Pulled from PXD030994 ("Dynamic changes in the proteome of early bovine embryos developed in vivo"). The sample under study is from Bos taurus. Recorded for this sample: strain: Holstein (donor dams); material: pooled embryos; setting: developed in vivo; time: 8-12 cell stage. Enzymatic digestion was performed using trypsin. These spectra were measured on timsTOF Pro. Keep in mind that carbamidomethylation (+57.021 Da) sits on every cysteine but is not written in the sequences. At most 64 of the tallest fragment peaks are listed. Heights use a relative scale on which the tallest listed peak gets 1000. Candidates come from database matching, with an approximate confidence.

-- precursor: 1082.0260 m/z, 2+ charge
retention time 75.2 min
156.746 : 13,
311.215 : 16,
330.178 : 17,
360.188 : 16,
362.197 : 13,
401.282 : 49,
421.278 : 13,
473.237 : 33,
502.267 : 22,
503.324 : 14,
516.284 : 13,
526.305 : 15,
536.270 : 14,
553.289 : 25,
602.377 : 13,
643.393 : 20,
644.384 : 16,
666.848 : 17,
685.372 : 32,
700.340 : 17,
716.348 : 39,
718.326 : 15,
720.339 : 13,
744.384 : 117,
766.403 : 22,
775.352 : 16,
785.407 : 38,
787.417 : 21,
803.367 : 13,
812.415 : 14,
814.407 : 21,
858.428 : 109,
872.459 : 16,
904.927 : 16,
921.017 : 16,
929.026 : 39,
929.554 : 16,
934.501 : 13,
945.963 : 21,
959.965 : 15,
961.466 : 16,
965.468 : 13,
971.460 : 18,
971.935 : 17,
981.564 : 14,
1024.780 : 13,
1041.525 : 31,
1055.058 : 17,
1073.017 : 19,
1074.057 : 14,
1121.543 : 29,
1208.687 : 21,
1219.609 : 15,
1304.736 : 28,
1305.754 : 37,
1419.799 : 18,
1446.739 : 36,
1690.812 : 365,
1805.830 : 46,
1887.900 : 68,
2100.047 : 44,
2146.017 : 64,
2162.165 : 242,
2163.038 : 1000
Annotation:
mz,ion
401.282,y(3)+ +ILR
643.393,y(6)+ +GNA
872.459,y(8)+ +ND
1219.609,y(11)+ +VM[+15.9949]T
666.848,y(12)++ +I
1446.739,y(14)+ +GG
1690.812,y(16)+ +PM[+15.9949]
1805.830,y(17)+ +D
959.965,y(18)++ +L
473.237,b(4)+
1073.017,parent-H2O++
2163.038,parent+
Likeliest peptide: MLLDPM[+15.9949]GGIVM[+15.9949]TNDGNAILR
Estimated probability: 90%
PTMs: oxidation on M6 and oxidation on M11 | Chemical formula: C90H155N25O30S3 | Theoretical neutral mass: 2162.0534 Da | Precursor mass error: -7.4 ppm | Explained intensity: 52% | Bonds covered: 9 of 19 | Taxon: Bos taurus | Observed mass: 2162.037 Da | Order not shown by the fragments: M1-L2, P5-M6, V10-T12, N13-D14, G15-A17, I18-R20
Likely co-fragmented peptide: AAYPVLENPPLIVTPSQQPK (2+, m/z 1081.59): b(5)+ 502.267, b(7)+ 744.384, y(7)+ 785.407, b(8)+ 858.428